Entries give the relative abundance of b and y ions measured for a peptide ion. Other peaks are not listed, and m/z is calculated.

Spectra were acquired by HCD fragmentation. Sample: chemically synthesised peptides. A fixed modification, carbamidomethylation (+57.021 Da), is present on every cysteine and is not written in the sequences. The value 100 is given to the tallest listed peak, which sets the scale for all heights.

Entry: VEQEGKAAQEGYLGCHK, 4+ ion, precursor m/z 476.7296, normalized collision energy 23
147.113 : 2 y1+
229.118 : 51 b2+
251.116 : 2 y4++
284.172 : 2 y2+
307.658 : 11 y5++
336.172 : 1 b6++
357.177 : 6 b3+
364.503 : 1 y9+++
371.690 : 1 b7++
389.189 : 5 y6++
407.209 : 1 b8++
411.861 : 1 y11+++
417.700 : 9 y7++
444.202 : 3 y3+
454.559 : 1 y12+++
471.238 : 8 b9++
473.566 : 21 y13+++
482.221 : 5 y8++
486.219 : 5 b4+
501.224 : 37 y4+
516.581 : 16 y14+++
535.759 : 3 b10++
546.251 : 4 y9++
559.267 : 100 y15+++
564.270 : 14 b11++
581.769 : 5 y10++
586.602 : 1 b16+++
602.281 : 74 y16+++
614.308 : 24 y5+
617.288 : 10 y11++
645.802 : 4 b12++
671.336 : 1 b6+
709.846 : 9 y13++
742.373 : 1 b7+
774.367 : 8 y14++
777.371 : 6 y6+
813.410 : 1 b8+
834.393 : 8 y7+
963.435 : 3 y8+
1127.533 : 3 b11+

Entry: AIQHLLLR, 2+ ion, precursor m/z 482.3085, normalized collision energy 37
175.119 : 100 y1+
185.128 : 19 b2+
288.203 : 31 y2+
313.187 : 10 b3+
326.219 : 37 y5++
401.287 : 52 y3+
446.790 : 4 y7++
450.246 : 6 b4+
514.371 : 82 y4+
651.430 : 85 y5+
779.489 : 54 y6+

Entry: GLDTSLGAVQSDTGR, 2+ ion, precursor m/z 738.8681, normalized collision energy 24
171.113 : 6 b2+
175.119 : 1 y1+
232.140 : 3 y2+
286.140 : 8 b3+
333.188 : 7 y3+
387.187 : 11 b4+
445.720 : 1 y9++
448.215 : 6 y4+
474.219 : 13 b5+
502.262 : 2 y10++
535.247 : 20 y5+
545.778 : 2 y11++
587.304 : 15 b6+
596.302 : 6 y12++
644.325 : 6 b7+
653.815 : 3 y13++
663.306 : 38 y6+
710.357 : 1 y14++
715.362 : 9 b8+
762.374 : 34 y7+
814.430 : 7 b9+
833.411 : 21 y8+
890.433 : 100 y9+
942.489 : 3 b10+
1003.517 : 28 y10+
1029.521 : 1 b11+
1090.549 : 18 y11+
1144.548 : 1 b12+
1191.596 : 4 y12+
1245.596 : 1 b13+
1302.617 : 1 b14+
1306.623 : 4 y13+

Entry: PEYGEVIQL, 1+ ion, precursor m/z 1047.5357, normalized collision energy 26
227.103 : 8 b2+
260.160 : 5 y2+
373.245 : 4 y3+
390.166 : 13 b3+
447.187 : 6 b4+
472.313 : 1 y4+
576.230 : 51 b5+
601.356 : 1 y5+
658.377 : 2 y6+
675.298 : 100 b6+
788.383 : 64 b7+
821.440 : 7 y7+
916.441 : 32 b8+
950.483 : 1 y8+

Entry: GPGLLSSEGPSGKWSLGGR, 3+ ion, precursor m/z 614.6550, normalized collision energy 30
155.081 : 20 b2+
175.119 : 6 y1+
212.103 : 32 b3+
232.140 : 2 y2+
289.162 : 7 y3+
325.187 : 22 b4+
402.246 : 4 y4+
438.271 : 12 b5+
489.278 : 12 y5+
522.783 : 9 y10++
551.294 : 24 y11++
615.815 : 18 y12++
659.331 : 31 y13++
675.357 : 17 y6+
702.847 : 93 y14++
741.378 : 5 b8+
759.389 : 100 y15++
803.452 : 3 y7+
815.931 : 13 y16++
844.442 : 39 y17++
860.474 : 5 y8+
947.506 : 3 y9+
982.484 : 5 b11+
1044.558 : 7 y10+
1101.580 : 6 y11+
1230.623 : 2 y12+
1404.687 : 2 y14+

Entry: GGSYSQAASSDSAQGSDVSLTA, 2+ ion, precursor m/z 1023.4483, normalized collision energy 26
191.103 : 100 y2+
304.187 : 16 y3+
391.219 : 12 y4+
452.178 : 14 b5+
580.236 : 22 b6+
651.273 : 43 b7+
722.310 : 69 b8+
809.342 : 33 b9+
877.426 : 15 y9+
896.374 : 13 b10+
948.463 : 13 y10+
1011.401 : 23 b11+
1098.433 : 13 b12+
1169.471 : 24 b13+
1297.529 : 29 b14+
1324.586 : 18 y14+
1441.583 : 16 b16+
1556.609 : 21 b17+